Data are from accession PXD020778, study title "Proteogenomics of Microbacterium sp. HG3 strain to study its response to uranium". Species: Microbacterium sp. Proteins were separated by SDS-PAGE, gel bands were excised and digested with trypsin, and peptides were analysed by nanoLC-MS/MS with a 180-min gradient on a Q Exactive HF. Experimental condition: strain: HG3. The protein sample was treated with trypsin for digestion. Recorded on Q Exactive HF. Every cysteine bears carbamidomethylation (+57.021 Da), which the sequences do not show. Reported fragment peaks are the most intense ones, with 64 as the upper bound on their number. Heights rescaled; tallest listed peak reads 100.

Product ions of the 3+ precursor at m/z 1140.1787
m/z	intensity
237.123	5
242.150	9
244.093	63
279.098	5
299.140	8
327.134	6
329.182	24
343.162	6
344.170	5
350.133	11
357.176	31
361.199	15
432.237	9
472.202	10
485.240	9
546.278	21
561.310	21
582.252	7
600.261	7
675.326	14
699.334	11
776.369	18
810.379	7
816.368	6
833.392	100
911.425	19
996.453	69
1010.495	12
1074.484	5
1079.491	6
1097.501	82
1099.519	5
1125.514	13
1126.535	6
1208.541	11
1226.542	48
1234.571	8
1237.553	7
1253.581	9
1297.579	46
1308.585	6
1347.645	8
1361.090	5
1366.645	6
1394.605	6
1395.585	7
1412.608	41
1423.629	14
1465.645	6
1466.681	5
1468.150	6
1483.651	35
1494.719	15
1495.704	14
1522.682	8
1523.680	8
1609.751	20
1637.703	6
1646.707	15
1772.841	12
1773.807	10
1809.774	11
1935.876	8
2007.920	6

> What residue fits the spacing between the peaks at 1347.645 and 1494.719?
The interval measures 147.074 and matches phenylalanine (F), residue mass 147.068.

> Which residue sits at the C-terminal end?
Residue: arginine (R).

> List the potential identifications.
GADLQDVTYDRLFDYYADAETYGTENAWR
Match confidence: high, 99%
Other contenders: nothing close

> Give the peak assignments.
242.150  internal LQ
244.093  b3
279.098  internal YD
299.140  internal YY-CO
327.134  internal YY
329.182  a4
343.162  internal QDV
344.170  y2-NH3
350.133  internal YAD
357.176  b4
361.199  y2
432.237  y3
472.202  internal DLQD
485.240  b5
546.278  y4
582.252  b6-H2O
600.261  b6
675.326  y5
699.334  b7
776.369  y6
816.368  y7-NH3
833.392  y7
996.453  y8
1079.491  y9-H2O
1097.501  y9
1208.541  y10-H2O
1226.542  y10
1234.571  b11
1297.579  y11
1347.645  b12
1394.605  y12-H2O
1395.585  y12-NH3
1412.608  y12
1465.645  y13-H2O
1483.651  y13
1494.719  b13
1522.682  y25-H2O^2+
1609.751  b14
1646.707  y14
1809.774  y15
1935.876  b16

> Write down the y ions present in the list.
y2, y3, y4, y5, y6, y7, y8, y9, y10, y11, y12, y13, y14 and y15.

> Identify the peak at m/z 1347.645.
The peak at m/z 1347.645 is assigned to b12, which represents the first 12 residues (GADLQDVTYDRL), charge 1+.

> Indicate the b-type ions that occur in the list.
b3, b4, b5, b6, b7, b11, b12, b13, b14 and b16.

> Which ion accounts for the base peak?
m/z 833.392 corresponds to y7, i.e. the last 7 residues (GTENAWR), charge 1+.